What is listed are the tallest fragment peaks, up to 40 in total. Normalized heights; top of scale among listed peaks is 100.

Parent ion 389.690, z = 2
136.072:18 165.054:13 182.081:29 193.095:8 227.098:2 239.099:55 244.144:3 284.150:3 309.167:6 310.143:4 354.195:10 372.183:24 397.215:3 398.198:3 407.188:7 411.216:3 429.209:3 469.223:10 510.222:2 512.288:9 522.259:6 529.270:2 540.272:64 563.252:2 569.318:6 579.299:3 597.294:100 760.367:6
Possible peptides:
#1 KGGEPAGY | 99%
Molecular formula: C34H51N9O12 | Monoisotopic mass: 777.3657 Da | Bonds covered: 4 of 7 | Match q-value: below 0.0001 | Protein's organism: Mus musculus | Measured neutral mass: 777.365 Da
Peak annotations: 136.072 (Imm-Y) | 182.081 (y1) | 227.098 (internal EP) | 239.099 (y2) | 310.143 (y3) | 372.183 (b4) | 407.188 (y4) | 522.259 (b6-H2O) | 540.272 (b6) | 597.294 (b7)

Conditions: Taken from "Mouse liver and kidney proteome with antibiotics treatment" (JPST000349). The sample is from Mus musculus. Digestion enzyme: trypsin. The mass spectrometer used for acquisition was TripleTOF 5600.